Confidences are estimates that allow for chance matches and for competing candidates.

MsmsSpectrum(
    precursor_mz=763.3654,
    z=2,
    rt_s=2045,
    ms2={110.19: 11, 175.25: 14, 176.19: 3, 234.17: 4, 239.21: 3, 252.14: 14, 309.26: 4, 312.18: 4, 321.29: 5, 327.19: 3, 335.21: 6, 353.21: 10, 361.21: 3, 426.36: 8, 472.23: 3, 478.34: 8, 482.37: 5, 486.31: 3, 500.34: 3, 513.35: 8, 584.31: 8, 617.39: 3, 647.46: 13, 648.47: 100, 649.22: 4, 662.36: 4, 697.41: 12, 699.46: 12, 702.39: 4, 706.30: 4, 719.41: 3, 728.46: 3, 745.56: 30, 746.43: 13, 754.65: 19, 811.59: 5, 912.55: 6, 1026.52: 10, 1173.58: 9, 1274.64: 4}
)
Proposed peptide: GGHTFNTNLASHNR
Confidence: 99%
Modifications: none
Molecular formula: C63H96N24O21
Monoisotopic mass: 1524.7182 Da
Error: -1.3 ppm
Matched intensity: 41%
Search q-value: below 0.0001
Assigned peaks: 754.65: prec-H2O 2+ | 252.14: b3 | 175.25: y1 | 697.41: y6 | 110.19: imm. H | 353.21: b4 | 1026.52: y9 | 1173.58: y10 | 584.31: y5 | 513.35: y4 | 426.36: y3 | 912.55: y8 | 335.21: b4-H2O | 482.37: b5-H2O | 234.17: b3-H2O | 1274.64: y11 | 706.30: y12 2+ | 500.34: b5 | 472.23: a5

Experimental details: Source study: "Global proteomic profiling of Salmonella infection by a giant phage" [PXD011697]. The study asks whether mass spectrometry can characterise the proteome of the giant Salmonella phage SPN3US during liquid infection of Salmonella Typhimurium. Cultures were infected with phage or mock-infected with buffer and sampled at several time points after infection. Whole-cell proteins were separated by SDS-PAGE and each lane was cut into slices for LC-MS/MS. Sample details: organism: Salmonella enterica serovar Typhimurium; material: cells; medium: M9CA medium with glucose. The peptides come from proteins digested with trypsin. Instrument: Orbitrap Fusion Lumos. The fragment scans are low resolution (about ±0.5 m/z).